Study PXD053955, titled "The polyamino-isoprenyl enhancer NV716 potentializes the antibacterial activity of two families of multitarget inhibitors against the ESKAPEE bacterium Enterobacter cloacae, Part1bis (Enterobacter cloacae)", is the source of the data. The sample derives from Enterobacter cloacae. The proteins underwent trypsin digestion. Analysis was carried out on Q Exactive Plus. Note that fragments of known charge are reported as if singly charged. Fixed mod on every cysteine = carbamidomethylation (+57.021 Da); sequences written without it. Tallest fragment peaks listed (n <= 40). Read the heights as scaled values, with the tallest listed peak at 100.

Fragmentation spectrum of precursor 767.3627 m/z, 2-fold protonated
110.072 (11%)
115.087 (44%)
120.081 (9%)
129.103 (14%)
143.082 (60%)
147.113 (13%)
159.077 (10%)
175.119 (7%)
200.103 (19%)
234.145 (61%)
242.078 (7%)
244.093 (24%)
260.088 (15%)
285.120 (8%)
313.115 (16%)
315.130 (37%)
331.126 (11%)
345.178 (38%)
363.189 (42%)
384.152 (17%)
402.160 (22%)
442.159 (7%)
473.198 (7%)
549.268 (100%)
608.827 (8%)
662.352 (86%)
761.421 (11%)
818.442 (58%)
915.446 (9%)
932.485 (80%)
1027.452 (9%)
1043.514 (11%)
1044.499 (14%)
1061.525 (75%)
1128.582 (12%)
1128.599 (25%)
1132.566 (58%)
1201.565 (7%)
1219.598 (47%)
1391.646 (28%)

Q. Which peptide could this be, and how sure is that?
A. AAGDSAENGVLWESK, 99%

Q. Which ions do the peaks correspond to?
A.
549.27 y4
662.35 y5
932.49 y8
1061.53 y9
234.15 y2
143.08 b2
818.44 y7
1132.57 y10
1219.60 y11
115.09 a2
363.19 y3
345.18 y3-H2O
315.13 b4
1391.65 y13
244.09 internal EN
402.16 b5
200.10 b3
384.15 b5-H2O
260.09 internal GDS
1044.50 y9-NH3
129.10 y1-H2O
147.11 y1
761.42 y6
331.13 internal AGDS
1043.51 y9-H2O
159.08 internal SA
242.08 internal GDS-H2O
473.20 b6

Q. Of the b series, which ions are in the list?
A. b2, b3, b4, b5 and b6.

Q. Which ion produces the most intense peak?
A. Ion y4 is the peak at m/z 549.268: the last 4 residues (WESK), charge 1+.

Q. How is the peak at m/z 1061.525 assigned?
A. Peak at m/z 1061.525, assigned y9: the last 9 residues (ENGVLWESK), charge 1+.